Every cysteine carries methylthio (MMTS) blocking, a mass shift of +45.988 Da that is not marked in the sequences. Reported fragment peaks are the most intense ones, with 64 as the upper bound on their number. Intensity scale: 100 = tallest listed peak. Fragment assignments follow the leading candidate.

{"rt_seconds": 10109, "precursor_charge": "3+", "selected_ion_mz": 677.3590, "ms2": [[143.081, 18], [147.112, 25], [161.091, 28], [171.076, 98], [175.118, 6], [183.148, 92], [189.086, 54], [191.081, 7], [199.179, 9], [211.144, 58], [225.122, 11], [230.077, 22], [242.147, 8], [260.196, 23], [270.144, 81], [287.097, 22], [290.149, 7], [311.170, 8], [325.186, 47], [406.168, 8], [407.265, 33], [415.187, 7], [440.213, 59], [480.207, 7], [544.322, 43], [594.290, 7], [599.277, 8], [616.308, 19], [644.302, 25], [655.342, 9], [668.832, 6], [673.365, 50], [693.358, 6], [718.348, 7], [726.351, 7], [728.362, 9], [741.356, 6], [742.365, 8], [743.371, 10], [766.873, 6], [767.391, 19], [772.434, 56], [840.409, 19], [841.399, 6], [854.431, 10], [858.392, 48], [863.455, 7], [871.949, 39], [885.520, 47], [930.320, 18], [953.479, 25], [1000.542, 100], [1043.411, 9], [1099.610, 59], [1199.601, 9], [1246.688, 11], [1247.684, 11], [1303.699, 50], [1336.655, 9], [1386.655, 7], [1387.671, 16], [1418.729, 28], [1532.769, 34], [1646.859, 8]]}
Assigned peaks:
y1: 147.112
a2: 161.091
b2-H2O: 171.076
int PL-CO: 183.148
b2: 189.086
int PL: 211.144
int ND: 230.077
y2: 260.196
b3-H2O: 270.144
int NDG: 287.097
int PLN: 325.186
y3: 407.265
int PLND: 440.213
y4: 544.322
int PLNDGF: 644.302
y5: 673.365
y6: 772.434
y15(2+): 871.949
y7: 885.520
y8: 1000.542
y9: 1099.610
y10: 1246.688
y10 13C: 1247.684
y11: 1303.699
y12: 1418.729
y13: 1532.769
Proposed sequence: STVPLNDGFVDLVEHFLK (near certain)
Modified residues: none
Molecular formula: C94H144N22O28
Error: +1.5 ppm
Bond coverage: 15 of 17
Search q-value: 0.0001
Protein match: Nucleoporin NUP188 (NUP188, P52593)
Position in protein: 1218-1235
Organism: Saccharomyces cerevisiae

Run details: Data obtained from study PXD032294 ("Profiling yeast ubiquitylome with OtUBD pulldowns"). In terms of species, the sample is from Saccharomyces cerevisiae. Conditions of this sample: material: whole cell lysate, affinity pulldown eluate; medium: YPD; time: mid-exponential phase. Digestion enzyme: trypsin. MS/MS acquired on Q Exactive.